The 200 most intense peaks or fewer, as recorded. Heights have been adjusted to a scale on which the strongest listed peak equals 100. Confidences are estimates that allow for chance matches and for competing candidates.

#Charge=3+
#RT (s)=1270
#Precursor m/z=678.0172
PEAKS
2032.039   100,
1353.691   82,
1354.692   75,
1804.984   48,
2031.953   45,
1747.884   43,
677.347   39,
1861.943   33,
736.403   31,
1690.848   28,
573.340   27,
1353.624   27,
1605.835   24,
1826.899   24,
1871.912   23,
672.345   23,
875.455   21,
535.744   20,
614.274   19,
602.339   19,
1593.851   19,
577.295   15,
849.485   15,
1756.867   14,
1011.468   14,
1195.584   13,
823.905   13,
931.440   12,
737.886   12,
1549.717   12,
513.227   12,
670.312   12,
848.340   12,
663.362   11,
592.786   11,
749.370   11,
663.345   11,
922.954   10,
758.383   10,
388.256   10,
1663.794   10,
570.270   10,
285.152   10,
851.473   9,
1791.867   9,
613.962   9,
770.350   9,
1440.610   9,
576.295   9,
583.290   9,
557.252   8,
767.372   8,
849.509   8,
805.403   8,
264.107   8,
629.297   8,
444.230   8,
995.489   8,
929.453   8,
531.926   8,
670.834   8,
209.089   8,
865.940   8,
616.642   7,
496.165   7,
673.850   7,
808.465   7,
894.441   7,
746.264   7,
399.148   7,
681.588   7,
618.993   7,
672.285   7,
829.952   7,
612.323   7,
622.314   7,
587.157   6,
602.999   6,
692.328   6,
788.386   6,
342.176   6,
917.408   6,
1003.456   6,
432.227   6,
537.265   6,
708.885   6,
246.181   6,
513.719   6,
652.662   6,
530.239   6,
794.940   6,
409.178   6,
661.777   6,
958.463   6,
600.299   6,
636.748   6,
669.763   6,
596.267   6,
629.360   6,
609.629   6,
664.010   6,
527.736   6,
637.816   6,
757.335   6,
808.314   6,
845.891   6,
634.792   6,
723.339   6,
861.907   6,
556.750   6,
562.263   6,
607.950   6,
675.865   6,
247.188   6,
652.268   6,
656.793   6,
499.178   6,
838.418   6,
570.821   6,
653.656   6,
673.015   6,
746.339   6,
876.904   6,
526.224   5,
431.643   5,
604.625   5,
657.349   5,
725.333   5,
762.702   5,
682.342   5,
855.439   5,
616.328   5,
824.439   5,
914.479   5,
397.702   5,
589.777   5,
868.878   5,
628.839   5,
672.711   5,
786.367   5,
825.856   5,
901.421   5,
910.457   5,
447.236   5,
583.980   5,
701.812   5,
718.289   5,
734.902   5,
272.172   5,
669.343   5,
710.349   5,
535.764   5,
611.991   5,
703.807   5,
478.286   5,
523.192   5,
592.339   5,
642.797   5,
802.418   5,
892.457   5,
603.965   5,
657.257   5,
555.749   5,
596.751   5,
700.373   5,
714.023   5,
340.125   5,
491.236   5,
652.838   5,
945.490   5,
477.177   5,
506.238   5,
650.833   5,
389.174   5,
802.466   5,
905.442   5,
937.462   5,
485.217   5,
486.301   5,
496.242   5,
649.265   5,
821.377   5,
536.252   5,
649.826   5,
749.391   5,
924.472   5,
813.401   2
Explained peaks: y2 at 272.17, y4 at 486.30, y5 at 573.34, y6 at 736.40, y7 at 849.49, y11^2 at 675.87, y14 at 1690.85, y15 at 1747.88, y16 at 1861.94, b2 at 285.15, b3 at 342.18, b9^2 at 535.74, b16^2 at 929.45, y15-NH3^2 at 865.94, y16-NH3^2 at 922.95, b10-H2O^2 at 583.29, parent-NH3^3 at 672.35, parent at 2032.04
Peptide call: [Carbamidomethyl]-LNGPQDHNHLLYSTIPR, fairly confident
Mods: carbamidomethylation on the N-terminus
Elemental formula: C89H138N28O27
Monoisotopic mass: 2031.0286 Da
Error: +0.6 ppm
Explained intensity: 20%
Backbone bonds with an ion: 11 of 16
Residues the ladder does not order: P4-D6, H7-H9, T14-I15

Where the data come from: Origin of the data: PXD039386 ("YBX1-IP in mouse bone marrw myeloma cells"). Source organism: Mus musculus. Experimental condition: material: bone marrow myeloma cells; treatment: immunoprecipitation with anti-YBX1 antibody; extract: YBX1 immunoprecipitate, in-gel trypsin digest. Protease for the digest: trypsin. Fragmentation: CID; instrument: Q Exactive HF.